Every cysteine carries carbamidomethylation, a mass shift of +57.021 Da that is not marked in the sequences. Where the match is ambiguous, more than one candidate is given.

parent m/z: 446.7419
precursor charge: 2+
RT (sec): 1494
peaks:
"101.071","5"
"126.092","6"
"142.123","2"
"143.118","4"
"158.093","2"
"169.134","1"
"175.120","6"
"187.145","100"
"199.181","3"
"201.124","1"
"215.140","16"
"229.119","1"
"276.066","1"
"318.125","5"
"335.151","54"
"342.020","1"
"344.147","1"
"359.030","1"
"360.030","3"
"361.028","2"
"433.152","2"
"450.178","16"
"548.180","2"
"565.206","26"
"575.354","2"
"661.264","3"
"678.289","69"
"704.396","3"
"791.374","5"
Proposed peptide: STESSLLR (good)
Chemical formula: C36H65N11O15
Calculated monoisotopic mass: 891.4662 Da
Precursor mass error: +3.5 ppm
Intensity explained: 5%
Backbone bonds with an ion: 3 of 7
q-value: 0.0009
Protein match: ADP-ribosylation factor-binding protein GGA1 (GGA1, Q06336)
Location: 17-24
Species: Saccharomyces cerevisiae
Stretches of unproven order: S1-T2, S4-L7
Peaks accounted for: 175.120 -> y1; 575.354 -> y5; 704.396 -> y6; 318.125 -> b3; 158.093 -> y1-NH3
Probable co-eluting peptide: TLLDDCR, charge 2, m/z 446.72; its peaks: 215.140 -> b2; 335.151 -> y2; 450.178 -> y3; 565.206 -> y4; 678.289 -> y5; 791.374 -> y6

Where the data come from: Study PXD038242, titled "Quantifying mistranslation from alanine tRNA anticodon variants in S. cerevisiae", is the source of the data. The sample is from Saccharomyces cerevisiae. Proteins were cut into peptides with trypsin. Tandem mass spectra were obtained on Orbitrap Eclipse by means of HCD fragmentation.